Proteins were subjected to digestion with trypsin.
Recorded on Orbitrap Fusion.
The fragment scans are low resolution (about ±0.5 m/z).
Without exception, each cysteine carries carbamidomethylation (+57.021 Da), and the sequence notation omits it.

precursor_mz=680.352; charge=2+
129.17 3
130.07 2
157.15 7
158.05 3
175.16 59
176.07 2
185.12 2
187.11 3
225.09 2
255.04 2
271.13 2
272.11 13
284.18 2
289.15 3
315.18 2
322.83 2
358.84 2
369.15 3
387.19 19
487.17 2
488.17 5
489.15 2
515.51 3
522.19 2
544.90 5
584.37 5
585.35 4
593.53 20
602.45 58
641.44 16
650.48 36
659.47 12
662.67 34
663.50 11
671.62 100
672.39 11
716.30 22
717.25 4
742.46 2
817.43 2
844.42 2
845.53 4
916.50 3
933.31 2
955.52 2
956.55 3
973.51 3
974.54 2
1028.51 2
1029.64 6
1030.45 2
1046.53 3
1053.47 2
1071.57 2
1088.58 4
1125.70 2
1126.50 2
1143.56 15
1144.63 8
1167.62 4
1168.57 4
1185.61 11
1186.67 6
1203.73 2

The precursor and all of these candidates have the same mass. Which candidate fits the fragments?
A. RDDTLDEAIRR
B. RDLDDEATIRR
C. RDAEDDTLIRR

Candidate A, RDDTLDEAIRR. Matched b and y ions stand at 19 for A, 12 for B and 12 for C.

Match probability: 99%
Matched peaks:
| m/z | ion |
|---|---|
| 129.17 | a(1) |
| 157.15 | y(1)-H2O |
| 175.16 | y(1) |
| 255.04 | b(2)-NH3 |
| 272.11 | b(2) |
| 322.83 | y(5)++ |
| 369.15 | b(3)-H2O |
| 387.19 | b(3) |
| 488.17 | b(4) |
| 489.15 | b(4) M+1 |
| 544.90 | y(9)++ |
| 584.37 | b(5)-NH3 |
| 593.53 | b(10)++ or y(10)-H2O++ |
| 602.45 | y(10)++ |
| 671.62 | prec-H2O++ |
| 716.30 | b(6) |
| 717.25 | b(6) M+1 |
| 742.46 | y(6)-NH3 |
| 817.43 | a(7) |
| 845.53 | b(7) |
| 916.50 | b(8) |
| 955.52 | y(8)-H2O |
| 956.55 | y(8)-NH3 |
| 973.51 | y(8) |
| 974.54 | y(8) M+1 |
| 1029.64 | b(9) |
| 1030.45 | b(9) M+1 |
| 1071.57 | y(9)-NH3 |
| 1088.58 | y(9) |
| 1167.62 | b(10)-H2O |
| 1185.61 | b(10) |